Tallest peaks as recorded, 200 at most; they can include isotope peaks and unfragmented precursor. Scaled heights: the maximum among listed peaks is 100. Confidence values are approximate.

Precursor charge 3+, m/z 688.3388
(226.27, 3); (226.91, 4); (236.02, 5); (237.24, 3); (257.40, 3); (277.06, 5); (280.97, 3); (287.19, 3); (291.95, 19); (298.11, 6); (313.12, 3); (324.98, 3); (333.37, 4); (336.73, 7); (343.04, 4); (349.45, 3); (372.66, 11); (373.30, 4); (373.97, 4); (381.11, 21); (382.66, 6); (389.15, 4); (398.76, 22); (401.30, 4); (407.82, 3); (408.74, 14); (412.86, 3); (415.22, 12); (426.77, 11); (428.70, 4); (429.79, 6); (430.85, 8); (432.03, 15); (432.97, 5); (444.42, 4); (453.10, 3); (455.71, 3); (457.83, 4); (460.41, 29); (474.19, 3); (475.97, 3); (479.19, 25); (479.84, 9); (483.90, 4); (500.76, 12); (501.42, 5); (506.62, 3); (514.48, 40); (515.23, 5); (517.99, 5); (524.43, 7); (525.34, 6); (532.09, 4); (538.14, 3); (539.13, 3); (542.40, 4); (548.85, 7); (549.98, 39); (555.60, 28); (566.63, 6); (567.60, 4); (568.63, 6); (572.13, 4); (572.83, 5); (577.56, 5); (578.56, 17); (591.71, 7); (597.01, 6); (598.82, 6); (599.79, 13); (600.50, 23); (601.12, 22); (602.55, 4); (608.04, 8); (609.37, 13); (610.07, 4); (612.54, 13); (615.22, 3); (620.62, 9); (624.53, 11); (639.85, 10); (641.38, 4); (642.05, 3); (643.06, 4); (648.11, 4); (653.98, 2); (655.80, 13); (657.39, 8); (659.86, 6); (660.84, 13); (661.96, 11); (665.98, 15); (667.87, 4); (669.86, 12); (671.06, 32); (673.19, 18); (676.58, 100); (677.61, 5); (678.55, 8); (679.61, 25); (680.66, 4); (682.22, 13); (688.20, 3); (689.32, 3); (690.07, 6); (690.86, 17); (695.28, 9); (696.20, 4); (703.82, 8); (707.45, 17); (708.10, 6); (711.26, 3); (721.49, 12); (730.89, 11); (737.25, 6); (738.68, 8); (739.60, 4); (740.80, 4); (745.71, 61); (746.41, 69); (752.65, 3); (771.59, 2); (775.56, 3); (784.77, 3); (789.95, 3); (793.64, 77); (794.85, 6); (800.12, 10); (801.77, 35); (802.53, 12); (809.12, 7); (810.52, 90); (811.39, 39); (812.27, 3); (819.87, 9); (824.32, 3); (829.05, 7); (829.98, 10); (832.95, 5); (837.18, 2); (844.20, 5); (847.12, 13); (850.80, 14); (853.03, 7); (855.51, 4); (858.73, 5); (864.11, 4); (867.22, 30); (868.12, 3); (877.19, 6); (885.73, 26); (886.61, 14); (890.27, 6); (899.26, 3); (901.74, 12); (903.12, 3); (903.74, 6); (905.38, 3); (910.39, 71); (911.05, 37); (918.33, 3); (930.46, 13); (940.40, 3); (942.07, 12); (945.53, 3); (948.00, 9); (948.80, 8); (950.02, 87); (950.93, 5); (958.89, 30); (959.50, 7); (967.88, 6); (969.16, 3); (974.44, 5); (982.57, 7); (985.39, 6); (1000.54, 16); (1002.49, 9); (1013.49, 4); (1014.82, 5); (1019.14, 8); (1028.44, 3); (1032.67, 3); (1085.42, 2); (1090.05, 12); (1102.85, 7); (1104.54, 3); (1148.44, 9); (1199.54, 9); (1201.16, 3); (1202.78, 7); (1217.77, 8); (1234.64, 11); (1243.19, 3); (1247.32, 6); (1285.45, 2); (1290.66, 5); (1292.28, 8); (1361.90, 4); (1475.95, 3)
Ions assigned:
- y4, 460.41
- y9^2, 514.48
- y10^2, 549.98
- y15^3, 578.56
- y11^2, 600.50
- b11-H2O^2, 609.37
- y13^2, 745.71
- b14-H2O^2, 793.64
- y14^2, 810.52
- y15^2, 867.22
- y16^2, 910.39
- b17-H2O^2, 950.02
- b17^2 or y17-H2O^2, 958.89
- y11, 1199.54
Top candidate: QDSIEQYTAAQRPDLAEK (confidence 0.99)
Precursor error: -1.0 ppm | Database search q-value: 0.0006 | Protein match: GatB/YqeY domain-containing protein (Defa_13260, A0ABQ0E7U5) | Location: 68-85 | Organism: Desulfovibrio falkowii | Order not fixed by the main ion series: Q1-D2, Q6-Y7, A10-D14, L15-K18

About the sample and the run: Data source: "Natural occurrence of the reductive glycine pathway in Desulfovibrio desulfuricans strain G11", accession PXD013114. This sample is of Desulfovibrio falkowii origin. Sample conditions: strain: G11 (DSM 7057); material: cells; medium: heterotrophic (acetate/H2/CO2/sulphate); time: late exponential phase. Protein cleavage by trypsin. Instrument and fragmentation method: LTQ Orbitrap, CID. Expect fragment mass errors of up to 0.5 m/z.